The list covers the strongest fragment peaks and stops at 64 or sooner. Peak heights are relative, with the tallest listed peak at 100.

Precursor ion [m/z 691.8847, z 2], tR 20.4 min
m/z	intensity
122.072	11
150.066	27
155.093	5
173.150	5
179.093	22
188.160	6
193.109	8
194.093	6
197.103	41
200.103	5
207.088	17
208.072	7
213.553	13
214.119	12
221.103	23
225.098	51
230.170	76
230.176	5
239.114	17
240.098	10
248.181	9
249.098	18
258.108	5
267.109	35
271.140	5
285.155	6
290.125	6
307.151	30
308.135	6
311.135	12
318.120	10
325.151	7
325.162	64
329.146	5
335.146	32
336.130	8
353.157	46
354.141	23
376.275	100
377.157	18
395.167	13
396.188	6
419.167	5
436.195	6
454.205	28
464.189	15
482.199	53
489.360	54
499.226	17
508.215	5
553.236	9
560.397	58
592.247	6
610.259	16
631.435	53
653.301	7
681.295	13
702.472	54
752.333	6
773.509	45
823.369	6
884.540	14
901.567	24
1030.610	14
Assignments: 376.28 [y1], 489.36 [y2], 560.40 [y3], 631.44 [y4], 702.47 [y5], 773.51 [y6], 901.57 [y7], 1030.61 [y8], 353.16 [b4], 482.20 [b5], 610.26 [b6], 681.30 [b7], 752.33 [b8], 823.37 [b9], 884.54 [y7-NH3], 335.15 [b4-H2O], 464.19 [b5-H2O], 592.25 [b6-H2O], 325.16 [a4], 454.21 [a5], 653.30 [a7], 197.10 [SH-CO internal], 200.10 [QA internal], 207.09 [SH-H2O internal], 214.12 [AAA internal], 225.10 [SH internal], 239.11 [HE-CO internal], 240.10 [EQ-H2O internal], 249.10 [HE-H2O internal], 258.11 [EQ internal], 267.11 [HE internal], 271.14 [QAA internal], 285.16 [AAAA internal], 311.14 [EQA-H2O internal], 329.15 [EQA internal], 336.13 [SHE-H2O internal], 354.14 [SHE internal], 377.16 [HEQ-H2O internal], 395.17 [HEQ internal], 230.17 [intact tag]
Call: GASHEQAAAALK(+229.16)
Probability: 0.99
Formula: C56[13C]4H100N17[15N]O19 | Calculated mass: 1381.7517 Da | Share of listed intensity explained: 81% | Backbone bonds with an ion: 8 of 11 | Protein match: Disks large homolog 2 (Dlg2, Q91XM9) | Location: 477-488 | Neutral mass: 1381.755 Da | Order not fixed by the main ion series: G1-H4

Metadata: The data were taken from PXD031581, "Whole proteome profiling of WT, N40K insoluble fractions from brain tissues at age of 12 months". The sample is from Mus musculus. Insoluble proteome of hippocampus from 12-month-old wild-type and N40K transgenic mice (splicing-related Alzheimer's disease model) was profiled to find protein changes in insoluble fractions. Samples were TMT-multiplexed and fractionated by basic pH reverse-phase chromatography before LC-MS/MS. Recorded for this sample: run type: fraction series; material: hippocampus; time: 12 months of age; extract: RIPA-insoluble fraction (8 M urea, 2% SDS); tmt mix: wild type and N40K transgenic; fraction: 25. The proteins had been digested by trypsin. MS instrument: Q Exactive HF | fragmentation: HCD.